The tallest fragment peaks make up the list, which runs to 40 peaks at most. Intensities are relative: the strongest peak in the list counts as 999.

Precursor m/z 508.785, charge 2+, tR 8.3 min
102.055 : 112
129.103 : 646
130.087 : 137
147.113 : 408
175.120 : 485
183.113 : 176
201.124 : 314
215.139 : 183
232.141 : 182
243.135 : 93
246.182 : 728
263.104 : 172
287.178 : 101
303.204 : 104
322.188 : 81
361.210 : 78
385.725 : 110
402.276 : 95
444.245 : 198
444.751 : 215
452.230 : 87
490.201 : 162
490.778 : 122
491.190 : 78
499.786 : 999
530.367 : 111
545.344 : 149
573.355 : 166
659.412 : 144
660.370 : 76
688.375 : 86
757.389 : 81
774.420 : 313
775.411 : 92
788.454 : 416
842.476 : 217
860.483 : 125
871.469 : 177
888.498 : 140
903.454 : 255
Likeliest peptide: EVEEKVGVK
Conf.: 99%
Other contenders: -
Theoretical neutral mass: 1015.5550 Da; Matched intensity: 50%; Bond coverage: 7 of 8; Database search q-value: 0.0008; From protein: Adenylosuccinate synthetase (purA, Q6LXC0); Location: 311-319; Species: Methanococcus maripaludis; Neutral mass: 1015.555 Da
Fragment ions:
m/z 147.11: y1
m/z 246.18: y2
m/z 303.20: y3
m/z 402.28: y4
m/z 530.37: y5
m/z 659.41: y6
m/z 788.45: y7
m/z 129.10: y1-H2O
m/z 130.09: y1-NH3
m/z 385.73: y7-H2O++
m/z 102.06: a1
m/z 201.12: a2
m/z 499.79: precursor-H2O++
Likely co-fragmented peptide: KSLDEIRR, charge 2, m/z 508.80; its peaks: y1 175.12, b4 444.25, y5 688.38, b7 842.48, y7 888.50

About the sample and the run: The study's record names Nitratidesulfovibrio vulgaris str. Hildenborough and Methanococcus maripaludis S2. The sample: material: whole cells; medium: CCMA medium, anaerobic, 37 °C; time: stationary phase. The digest was prepared with trypsin. How were the spectra acquired? On Orbitrap Exploris 480, using HCD.